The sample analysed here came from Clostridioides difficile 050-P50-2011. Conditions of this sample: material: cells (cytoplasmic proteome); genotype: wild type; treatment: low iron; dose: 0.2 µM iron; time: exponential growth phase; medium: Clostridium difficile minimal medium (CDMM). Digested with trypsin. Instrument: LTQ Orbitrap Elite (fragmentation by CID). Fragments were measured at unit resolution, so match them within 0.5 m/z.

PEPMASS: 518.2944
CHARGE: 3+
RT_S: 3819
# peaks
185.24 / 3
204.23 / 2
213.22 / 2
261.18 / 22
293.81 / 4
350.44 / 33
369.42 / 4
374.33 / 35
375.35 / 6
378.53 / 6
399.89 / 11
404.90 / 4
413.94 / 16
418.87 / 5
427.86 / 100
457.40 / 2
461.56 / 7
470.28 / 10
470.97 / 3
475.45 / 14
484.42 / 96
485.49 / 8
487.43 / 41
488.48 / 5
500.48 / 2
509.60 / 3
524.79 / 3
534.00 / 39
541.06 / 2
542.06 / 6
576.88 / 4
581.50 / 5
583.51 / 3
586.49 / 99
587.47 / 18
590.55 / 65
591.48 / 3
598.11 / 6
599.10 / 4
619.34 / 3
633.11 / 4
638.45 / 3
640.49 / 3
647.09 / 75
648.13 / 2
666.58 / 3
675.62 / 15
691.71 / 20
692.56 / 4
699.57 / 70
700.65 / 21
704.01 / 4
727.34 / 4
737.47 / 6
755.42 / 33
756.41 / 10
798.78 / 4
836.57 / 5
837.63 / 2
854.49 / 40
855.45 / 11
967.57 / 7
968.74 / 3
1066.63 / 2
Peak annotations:
204.23 y2+
261.18 y3+
374.33 y4+
487.43 y5+
586.49 y6+
293.81 y6++
699.57 y7+
350.44 y7++
399.89 y8++
457.40 y9++
583.51 b5+
640.49 b6+
755.42 b7+
854.49 b8+
427.86 b8++
967.57 b9+
484.42 b9++
1066.63 b10+
534.00 b10++
590.55 b11++
647.09 b12++
675.62 b13++
475.45 b9-H2O++ or y14+++
375.35 y4+ M+1
488.48 y5+ M+1
587.47 y6+ M+1
700.65 y7+ M+1
756.41 b7+ M+1
855.45 b8+ M+1
968.74 b9+ M+1
Assignment: ERPEAGDVIVLLGGK
ID confidence: high, 99%
Also possible: none
PTMs: none
Elemental formula: C68H117N19O22
Monoisotopic mass: 1551.8621 Da
Error: -0.4 ppm
Intensity explained: 84%
Backbone bonds with an ion: 9 of 14
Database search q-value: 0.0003
Neutral mass: 1551.861 Da
Stretches of unproven order: E1-A5, G14-K15